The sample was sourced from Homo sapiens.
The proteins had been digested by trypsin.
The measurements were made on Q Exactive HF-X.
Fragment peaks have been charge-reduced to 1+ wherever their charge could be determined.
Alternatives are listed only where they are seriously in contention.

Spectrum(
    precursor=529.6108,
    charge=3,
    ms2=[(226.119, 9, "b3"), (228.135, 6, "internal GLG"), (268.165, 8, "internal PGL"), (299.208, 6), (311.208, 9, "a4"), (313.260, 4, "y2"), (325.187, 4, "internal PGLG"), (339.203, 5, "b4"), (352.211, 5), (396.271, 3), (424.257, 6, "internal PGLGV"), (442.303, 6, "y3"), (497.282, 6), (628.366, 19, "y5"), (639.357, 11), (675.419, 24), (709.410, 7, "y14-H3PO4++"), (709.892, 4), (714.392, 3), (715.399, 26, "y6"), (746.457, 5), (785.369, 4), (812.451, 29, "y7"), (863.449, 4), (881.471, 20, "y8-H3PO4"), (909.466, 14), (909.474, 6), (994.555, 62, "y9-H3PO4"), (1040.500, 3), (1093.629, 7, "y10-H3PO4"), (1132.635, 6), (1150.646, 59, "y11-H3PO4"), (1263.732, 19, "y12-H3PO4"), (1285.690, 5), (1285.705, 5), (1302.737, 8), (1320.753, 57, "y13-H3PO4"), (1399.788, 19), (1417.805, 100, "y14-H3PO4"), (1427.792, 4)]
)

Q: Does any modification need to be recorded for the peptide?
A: Yes, it is modified: phosphorylation on S8, a heavy SILAC label on R14 and a SILAC label on K15.

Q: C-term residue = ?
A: That is lysine (K).

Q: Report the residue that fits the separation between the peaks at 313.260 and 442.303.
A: The match is glutamate (E): gap 129.043, residue mass 129.043.

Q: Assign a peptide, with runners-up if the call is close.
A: APGLGVLS[Phospho]PSGEER[Label:13C(6)]K[Label:2H(4)]
Reliability: 0.99